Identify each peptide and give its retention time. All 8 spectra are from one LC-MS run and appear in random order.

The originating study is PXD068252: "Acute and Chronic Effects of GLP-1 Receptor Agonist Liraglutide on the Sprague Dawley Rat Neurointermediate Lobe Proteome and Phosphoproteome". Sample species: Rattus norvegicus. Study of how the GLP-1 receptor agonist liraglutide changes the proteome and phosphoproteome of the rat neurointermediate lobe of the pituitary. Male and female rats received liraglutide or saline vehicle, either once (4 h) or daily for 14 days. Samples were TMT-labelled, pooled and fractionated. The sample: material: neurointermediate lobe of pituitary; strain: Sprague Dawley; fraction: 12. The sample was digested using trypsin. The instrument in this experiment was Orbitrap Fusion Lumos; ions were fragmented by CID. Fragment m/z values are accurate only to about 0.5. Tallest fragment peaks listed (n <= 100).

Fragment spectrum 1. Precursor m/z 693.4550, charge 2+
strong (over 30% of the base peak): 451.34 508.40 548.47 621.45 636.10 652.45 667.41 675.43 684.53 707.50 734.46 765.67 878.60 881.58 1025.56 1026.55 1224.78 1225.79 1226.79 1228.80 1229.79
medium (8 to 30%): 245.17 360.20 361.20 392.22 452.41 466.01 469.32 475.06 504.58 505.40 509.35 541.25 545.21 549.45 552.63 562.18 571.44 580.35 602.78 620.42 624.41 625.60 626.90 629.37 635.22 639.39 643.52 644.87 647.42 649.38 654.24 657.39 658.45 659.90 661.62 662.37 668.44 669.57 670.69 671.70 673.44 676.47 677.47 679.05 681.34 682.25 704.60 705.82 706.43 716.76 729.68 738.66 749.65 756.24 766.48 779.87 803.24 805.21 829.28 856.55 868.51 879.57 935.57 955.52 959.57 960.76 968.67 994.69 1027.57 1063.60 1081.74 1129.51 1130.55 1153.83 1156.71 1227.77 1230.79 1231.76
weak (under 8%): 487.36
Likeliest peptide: (tmtpro)-SLFLLGK(tmtpro), 0.98
Assigned peaks: b1 at 392.22, y1 at 451.34, y1 M+1 at 452.41, b2-H2O at 487.36, b2 at 505.40, y2 at 508.40, y2 M+1 at 509.35, y3 at 621.45, a3 at 624.41, b3 at 652.45, precursor-H2O 2+ at 684.53, y4 at 734.46, b5 at 878.60, b5 M+1 at 879.57, y5 at 881.58, b6 at 935.57, y6 at 994.69
Eluted at 99.2 min

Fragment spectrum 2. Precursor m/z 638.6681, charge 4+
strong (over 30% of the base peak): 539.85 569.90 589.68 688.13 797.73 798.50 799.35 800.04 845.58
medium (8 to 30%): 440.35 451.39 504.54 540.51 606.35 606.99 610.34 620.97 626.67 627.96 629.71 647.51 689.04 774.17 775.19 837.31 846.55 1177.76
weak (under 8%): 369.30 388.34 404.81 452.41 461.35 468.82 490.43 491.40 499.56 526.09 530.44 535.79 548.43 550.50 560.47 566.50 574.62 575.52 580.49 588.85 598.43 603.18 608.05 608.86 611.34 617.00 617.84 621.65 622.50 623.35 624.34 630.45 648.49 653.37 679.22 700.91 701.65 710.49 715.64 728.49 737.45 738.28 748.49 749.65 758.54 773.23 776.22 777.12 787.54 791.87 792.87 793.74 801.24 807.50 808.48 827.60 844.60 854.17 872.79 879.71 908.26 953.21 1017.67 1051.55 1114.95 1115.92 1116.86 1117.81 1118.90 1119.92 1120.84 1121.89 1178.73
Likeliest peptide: (tmtpro)-K(tmtpro)AAGAAVPK(tmtpro)PTPVK(tmtpro), 0.99
Assigned peaks: b3 2+ at 440.35, y1 at 451.39, y1 M+1 at 452.41, b5 2+ at 504.54, b6 2+ or y10 3+ at 539.85, y2 at 550.50, b9 3+ at 569.90, b7 2+ at 589.68, y3 at 647.51, y3 M+1 at 648.49, y7 2+ at 688.13, y4 at 748.49, y11 2+ at 837.31, y5 at 845.58, y5 M+1 at 846.55, b3 at 879.71, b7 at 1177.76, b7 M+1 at 1178.73
Eluted at 56.1 min

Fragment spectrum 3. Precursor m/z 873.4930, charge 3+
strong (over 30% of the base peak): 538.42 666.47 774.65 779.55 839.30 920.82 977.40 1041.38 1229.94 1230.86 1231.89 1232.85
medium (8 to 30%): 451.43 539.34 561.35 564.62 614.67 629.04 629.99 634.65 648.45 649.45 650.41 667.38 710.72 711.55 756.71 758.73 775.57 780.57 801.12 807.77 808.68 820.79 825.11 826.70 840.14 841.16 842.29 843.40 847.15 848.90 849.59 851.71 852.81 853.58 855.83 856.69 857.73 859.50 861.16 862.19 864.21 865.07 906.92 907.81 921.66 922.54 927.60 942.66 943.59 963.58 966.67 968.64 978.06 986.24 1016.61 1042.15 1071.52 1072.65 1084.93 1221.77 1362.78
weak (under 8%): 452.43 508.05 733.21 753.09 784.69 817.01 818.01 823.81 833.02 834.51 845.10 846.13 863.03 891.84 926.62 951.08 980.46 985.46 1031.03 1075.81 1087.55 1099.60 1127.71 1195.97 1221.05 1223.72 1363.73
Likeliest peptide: (tmtpro)-K(tmtpro)YNIEYQEYLQSK(tmtpro), 0.99
Assigned peaks: y1 at 451.43, y1 M+1 at 452.43, b3 2+ at 508.05, y2 at 538.42, y2 M+1 at 539.34, b4 2+ at 564.62, b5 2+ at 629.04, y3-H2O at 648.45, y3-NH3 at 649.45, y3 at 666.47, y3 M+1 at 667.38, b6 2+ at 710.72, b7 2+ at 774.65, y4 at 779.55, y4 M+1 at 780.57, b8 2+ at 839.30, b9 2+ at 920.82, y5 at 942.66, y5 M+1 at 943.59, b10 2+ at 977.40, b11 2+ at 1041.38, b12-H2O 2+ at 1075.81, b12 2+ at 1084.93, b4 at 1127.71, y8 at 1362.78, y8 M+1 at 1363.73
Eluted at 85.8 min

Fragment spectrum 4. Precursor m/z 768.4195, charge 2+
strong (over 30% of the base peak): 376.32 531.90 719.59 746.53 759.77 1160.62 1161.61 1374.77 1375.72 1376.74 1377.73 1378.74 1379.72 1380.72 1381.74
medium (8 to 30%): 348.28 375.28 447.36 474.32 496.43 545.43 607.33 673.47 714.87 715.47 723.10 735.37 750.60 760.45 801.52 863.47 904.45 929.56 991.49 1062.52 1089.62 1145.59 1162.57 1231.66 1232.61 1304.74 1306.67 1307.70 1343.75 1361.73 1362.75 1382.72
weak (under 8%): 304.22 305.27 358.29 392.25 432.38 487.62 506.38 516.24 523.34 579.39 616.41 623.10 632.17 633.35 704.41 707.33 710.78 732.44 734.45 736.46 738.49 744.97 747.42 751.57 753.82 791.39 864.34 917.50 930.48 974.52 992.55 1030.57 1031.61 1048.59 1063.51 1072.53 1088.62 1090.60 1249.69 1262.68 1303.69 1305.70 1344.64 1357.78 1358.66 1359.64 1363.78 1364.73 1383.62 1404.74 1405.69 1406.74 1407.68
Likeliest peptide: (tmtpro)-AAC(cam)QQQAVTVR, 0.99
Assigned peaks: a1 at 348.28, y3-NH3 at 358.29, y3 at 375.28, b1 at 376.32, b2 at 447.36, y4 at 474.32, y5 or y9 2+ at 545.43, a3 at 579.39, b3 at 607.33, y6 at 673.47, a4 at 707.33, b4 at 735.37, b4 M+1 at 736.46, precursor-H2O 2+ at 759.77, y7 at 801.52, b5 at 863.47, b5 M+1 at 864.34, y8 at 929.56, y8 M+1 at 930.48, b6-NH3 at 974.52, b6 at 991.49, b6 M+1 at 992.55, b7 at 1062.52, b7 M+1 at 1063.51, y9-NH3 at 1072.53, y9 at 1089.62, y9 M+1 at 1090.60, y10 at 1160.62, b8 at 1161.61, b8 M+1 at 1162.57, b9 at 1262.68, b10-H2O at 1343.75, b10 at 1361.73, b10 M+1 at 1362.75
Eluted at 29.5 min

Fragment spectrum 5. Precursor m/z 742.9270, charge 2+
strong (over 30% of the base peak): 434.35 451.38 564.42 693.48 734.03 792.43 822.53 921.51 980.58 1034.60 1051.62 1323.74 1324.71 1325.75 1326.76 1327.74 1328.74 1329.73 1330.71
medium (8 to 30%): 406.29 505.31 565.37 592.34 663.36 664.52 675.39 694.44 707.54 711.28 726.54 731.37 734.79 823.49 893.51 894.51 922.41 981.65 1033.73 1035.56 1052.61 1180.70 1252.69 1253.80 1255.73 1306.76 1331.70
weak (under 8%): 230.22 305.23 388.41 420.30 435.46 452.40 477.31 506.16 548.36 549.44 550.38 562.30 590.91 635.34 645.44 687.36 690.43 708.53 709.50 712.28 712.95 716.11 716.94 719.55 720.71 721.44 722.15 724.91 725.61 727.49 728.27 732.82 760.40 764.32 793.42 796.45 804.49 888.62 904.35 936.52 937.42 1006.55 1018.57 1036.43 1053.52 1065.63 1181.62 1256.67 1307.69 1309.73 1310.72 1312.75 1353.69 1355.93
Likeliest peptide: (tmtpro)-EASAEELK(tmtpro), 0.99
Assigned peaks: a1 at 406.29, b1 at 434.35, b1 M+1 at 435.46, y1 at 451.38, y1 M+1 at 452.40, a2 at 477.31, b2 at 505.31, b2 M+1 at 506.16, y2 at 564.42, y2 M+1 at 565.37, b3 at 592.34, a4 at 635.34, b4-H2O at 645.44, b4 at 663.36, b4 M+1 at 664.52, y3-H2O at 675.39, y3 at 693.48, y3 M+1 at 694.44, precursor-H2O 2+ at 734.03, b5 at 792.43, b5 M+1 at 793.42, y4-H2O at 804.49, y4 at 822.53, y4 M+1 at 823.49, y5 at 893.51, y5 M+1 at 894.51, b6 at 921.51, b6 M+1 at 922.41, y6 at 980.58, y6 M+1 at 981.65, a7 at 1006.55, b7 at 1034.60, b7 M+1 at 1035.56, y7 at 1051.62, y7 M+1 at 1052.61
Eluted at 53.0 min

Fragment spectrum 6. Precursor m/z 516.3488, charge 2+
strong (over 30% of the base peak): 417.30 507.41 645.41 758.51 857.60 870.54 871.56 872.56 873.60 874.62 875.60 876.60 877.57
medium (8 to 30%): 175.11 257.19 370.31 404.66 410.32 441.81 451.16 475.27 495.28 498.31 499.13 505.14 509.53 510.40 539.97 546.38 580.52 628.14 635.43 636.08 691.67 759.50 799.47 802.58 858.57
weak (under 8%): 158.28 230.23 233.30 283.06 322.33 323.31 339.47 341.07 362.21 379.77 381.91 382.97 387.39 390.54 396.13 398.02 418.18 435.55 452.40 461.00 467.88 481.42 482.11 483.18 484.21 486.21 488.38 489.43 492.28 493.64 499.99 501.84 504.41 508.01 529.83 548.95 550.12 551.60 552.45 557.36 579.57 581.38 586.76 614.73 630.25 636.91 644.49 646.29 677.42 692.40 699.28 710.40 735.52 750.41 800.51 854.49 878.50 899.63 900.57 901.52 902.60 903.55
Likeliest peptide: (tmtpro)-GLAVLVR, 0.95
Assigned peaks: y1 at 175.11, y2-NH3 at 257.19, b1 at 362.21, y3-NH3 at 370.31, y3 at 387.39, b2 at 475.27, precursor-H2O 2+ at 507.41, b3 at 546.38, y5 at 557.36, b4 at 645.41, b4 M+1 at 646.29, b5 at 758.51, b5 M+1 at 759.50, b6 at 857.60, b6 M+1 at 858.57
Eluted at 71.1 min

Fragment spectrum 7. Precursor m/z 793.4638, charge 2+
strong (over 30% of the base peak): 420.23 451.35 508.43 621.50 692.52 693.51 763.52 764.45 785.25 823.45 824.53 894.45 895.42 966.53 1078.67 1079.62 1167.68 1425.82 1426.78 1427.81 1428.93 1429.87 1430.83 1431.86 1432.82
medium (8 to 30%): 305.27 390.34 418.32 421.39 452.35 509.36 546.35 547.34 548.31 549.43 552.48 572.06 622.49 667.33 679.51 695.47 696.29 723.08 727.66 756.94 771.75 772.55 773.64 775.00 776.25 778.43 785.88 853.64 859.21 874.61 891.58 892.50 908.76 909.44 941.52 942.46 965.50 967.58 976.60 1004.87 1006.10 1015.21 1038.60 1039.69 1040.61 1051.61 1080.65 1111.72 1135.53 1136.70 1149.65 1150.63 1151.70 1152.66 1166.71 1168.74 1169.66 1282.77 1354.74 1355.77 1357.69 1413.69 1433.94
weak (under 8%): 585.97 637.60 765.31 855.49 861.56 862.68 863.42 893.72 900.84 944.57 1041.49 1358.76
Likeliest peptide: (tmtpro)-DQFQAALGK(tmtpro), 0.99
Assigned peaks: b1 at 420.23, b1 M+1 at 421.39, y1 at 451.35, y2 at 508.43, y2 M+1 at 509.36, b2 at 548.31, b2 M+1 at 549.43, y3 at 621.50, a3 at 667.33, y4 at 692.52, b3 at 695.47, y5 at 763.52, b4 at 823.45, y6-NH3 at 874.61, y6 at 891.58, b5 at 894.45, b6 at 965.50, y7 at 1038.60, b7 at 1078.67, b8 at 1135.53, y8-NH3 at 1149.65, y8 at 1166.71
Eluted at 78.8 min

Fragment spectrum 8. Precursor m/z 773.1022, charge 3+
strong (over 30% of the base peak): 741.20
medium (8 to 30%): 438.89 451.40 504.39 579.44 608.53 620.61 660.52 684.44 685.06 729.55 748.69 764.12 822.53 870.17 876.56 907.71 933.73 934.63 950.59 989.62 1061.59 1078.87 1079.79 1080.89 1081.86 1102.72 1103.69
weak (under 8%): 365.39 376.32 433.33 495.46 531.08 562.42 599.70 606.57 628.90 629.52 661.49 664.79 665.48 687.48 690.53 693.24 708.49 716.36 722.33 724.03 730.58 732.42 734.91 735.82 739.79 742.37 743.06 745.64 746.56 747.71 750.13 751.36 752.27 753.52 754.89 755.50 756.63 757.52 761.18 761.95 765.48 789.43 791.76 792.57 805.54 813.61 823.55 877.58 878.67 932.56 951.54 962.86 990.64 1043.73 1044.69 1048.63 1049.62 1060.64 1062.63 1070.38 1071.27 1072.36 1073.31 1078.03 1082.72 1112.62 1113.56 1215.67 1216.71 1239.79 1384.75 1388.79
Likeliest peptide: (tmtpro)-AQPQFLIHQQGGEQK(tmtpro), 0.99
Assigned peaks: b1 at 376.32, y1-H2O at 433.33, b5 2+ at 438.89, y1 at 451.40, b2 at 504.39, y2-NH3 at 562.42, y2 at 579.44, y8 2+ at 608.53, b8 2+ at 620.61, b9 2+ at 684.44, y3 at 708.49, b4 at 729.55, b4 M+1 at 730.58, b10 2+ at 748.69, y4 at 765.48, y5 at 822.53, y5 M+1 at 823.55, b13 2+ at 870.17, b5 at 876.56, b5 M+1 at 877.58, y13 2+ at 907.71, y6-H2O at 932.56, y6 at 950.59, y6 M+1 at 951.54, b6 at 989.62, b6 M+1 at 990.64, y7-NH3 at 1061.59, y7-NH3 M+1 at 1062.63, b7 at 1102.72, b7 M+1 at 1103.69, y8 at 1215.67, y8 M+1 at 1216.71, b8 at 1239.79
Eluted at 62.6 min